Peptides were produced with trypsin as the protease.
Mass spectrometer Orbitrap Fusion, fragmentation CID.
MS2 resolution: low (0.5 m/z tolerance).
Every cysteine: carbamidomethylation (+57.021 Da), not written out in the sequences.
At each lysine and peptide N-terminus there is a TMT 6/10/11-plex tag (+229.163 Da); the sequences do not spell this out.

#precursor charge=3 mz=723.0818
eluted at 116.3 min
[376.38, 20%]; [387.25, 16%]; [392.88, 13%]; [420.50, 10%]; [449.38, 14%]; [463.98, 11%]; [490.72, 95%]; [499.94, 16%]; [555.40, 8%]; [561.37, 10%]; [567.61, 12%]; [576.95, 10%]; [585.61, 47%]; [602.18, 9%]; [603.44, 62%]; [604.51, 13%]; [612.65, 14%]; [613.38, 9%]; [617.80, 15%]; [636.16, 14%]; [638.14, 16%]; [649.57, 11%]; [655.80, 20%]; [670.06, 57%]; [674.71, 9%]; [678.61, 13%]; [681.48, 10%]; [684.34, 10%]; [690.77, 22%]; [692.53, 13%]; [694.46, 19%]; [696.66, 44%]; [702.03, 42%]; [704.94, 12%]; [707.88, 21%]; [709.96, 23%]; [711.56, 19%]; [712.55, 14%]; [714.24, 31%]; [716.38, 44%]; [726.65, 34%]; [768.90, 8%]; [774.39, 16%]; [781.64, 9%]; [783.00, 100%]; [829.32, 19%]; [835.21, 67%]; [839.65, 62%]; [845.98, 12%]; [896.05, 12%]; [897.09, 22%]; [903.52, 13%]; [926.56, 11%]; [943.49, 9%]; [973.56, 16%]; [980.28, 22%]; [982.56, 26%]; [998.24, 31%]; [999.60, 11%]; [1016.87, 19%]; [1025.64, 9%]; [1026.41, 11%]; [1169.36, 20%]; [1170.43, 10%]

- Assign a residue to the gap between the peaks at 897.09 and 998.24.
  The interval measures 101.15 and matches threonine (T), residue mass 101.05.

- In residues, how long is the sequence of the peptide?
  15 residues in total.

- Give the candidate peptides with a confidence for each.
  - M[Oxidation]VHGNITPENIILNK, 99%

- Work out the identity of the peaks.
  * 490.72 = b7-H2O²⁺
* 585.61 = y8²⁺
* 603.44 = y3 or b9-H2O²⁺
* 612.65 = b9²⁺
* 670.06 = b4 or b10²⁺
* 692.53 = y10²⁺
* 716.38 = y4
* 726.65 = b11²⁺
* 783.00 = b12²⁺
* 829.32 = y5
* 839.65 = b13²⁺
* 897.09 = b6
* 943.49 = y6
* 998.24 = b7
* 1169.36 = y8
* 1170.43 = y8 13C

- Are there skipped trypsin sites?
  There are none.

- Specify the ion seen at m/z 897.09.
  m/z 897.09, ion b6, the first 6 residues (MVHGNI), charge 1+.

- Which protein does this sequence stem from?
  SCY1-like protein 2 (SCYL2, Q6P3W7), residues 174 to 188.

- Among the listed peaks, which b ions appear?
  b6, b7, b9, b11, b12 and b13.